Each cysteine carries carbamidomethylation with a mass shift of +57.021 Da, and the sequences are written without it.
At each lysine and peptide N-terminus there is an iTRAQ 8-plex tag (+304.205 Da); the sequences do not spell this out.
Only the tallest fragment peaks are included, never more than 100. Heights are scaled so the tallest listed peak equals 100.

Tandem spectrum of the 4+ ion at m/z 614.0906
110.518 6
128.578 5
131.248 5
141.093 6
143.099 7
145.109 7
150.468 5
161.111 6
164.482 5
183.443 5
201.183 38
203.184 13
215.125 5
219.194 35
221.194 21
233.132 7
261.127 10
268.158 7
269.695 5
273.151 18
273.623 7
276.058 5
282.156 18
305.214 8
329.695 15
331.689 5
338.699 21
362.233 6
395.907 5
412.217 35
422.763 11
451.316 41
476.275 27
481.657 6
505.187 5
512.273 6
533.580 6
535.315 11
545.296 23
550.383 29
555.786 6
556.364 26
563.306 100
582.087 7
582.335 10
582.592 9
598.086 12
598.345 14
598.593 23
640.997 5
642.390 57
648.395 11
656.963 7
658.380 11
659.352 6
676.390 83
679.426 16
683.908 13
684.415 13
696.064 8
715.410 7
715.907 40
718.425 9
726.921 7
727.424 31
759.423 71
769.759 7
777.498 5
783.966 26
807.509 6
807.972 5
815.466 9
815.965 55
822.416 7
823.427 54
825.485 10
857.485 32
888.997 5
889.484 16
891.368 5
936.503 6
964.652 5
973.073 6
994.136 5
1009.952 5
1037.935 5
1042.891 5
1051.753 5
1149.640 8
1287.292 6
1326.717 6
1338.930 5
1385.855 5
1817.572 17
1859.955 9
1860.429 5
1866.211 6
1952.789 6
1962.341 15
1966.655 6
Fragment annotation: 451.316 = y1+, 550.383 = y2+, 679.426 = y3+, 556.364 = y4++, 642.390 = y6++, 715.907 = y7++, 759.423 = y8++, 815.965 = y9++, 889.484 = y10++, 362.233 = b1+, 476.275 = b2+, 563.306 = b3+, 676.390 = b4+, 823.427 = b5+, 936.503 = b6+, 683.908 = y7-CH4SO++, 727.424 = y8-CH4SO++, 783.966 = y9-CH4SO++, 857.485 = y10-CH4SO++, 545.296 = b3-H2O+, 658.380 = b4-H2O+, 535.315 = a3+, 648.395 = a4+, 598.086 = p-CH4SO++++, 233.132 = internal-LM(ox)-CO, 261.127 = internal-LM(ox), 305.214 = cleaved tag, 598.345 = p-CH4SO++++ isotope, 598.593 = p-CH4SO++++ 2nd isotope, 684.415 = y7-CH4SO++ isotope
Peptide call: GNSLM(ox)LSM(ox)GDKEVK, 99%
Chemical formula: C83[13C]21H181N26[15N]3O33S2 | Calculated mass: 2452.3434 Da | Explained intensity: 59% | Residues whose order the peaks leave open: G9-D10

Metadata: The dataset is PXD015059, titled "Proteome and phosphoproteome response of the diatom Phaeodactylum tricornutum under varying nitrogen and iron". The sample analysed here came from Phaeodactylum tricornutum. Sample details: material: cells; fraction: fraction 3. MS used: LTQ Orbitrap Velos.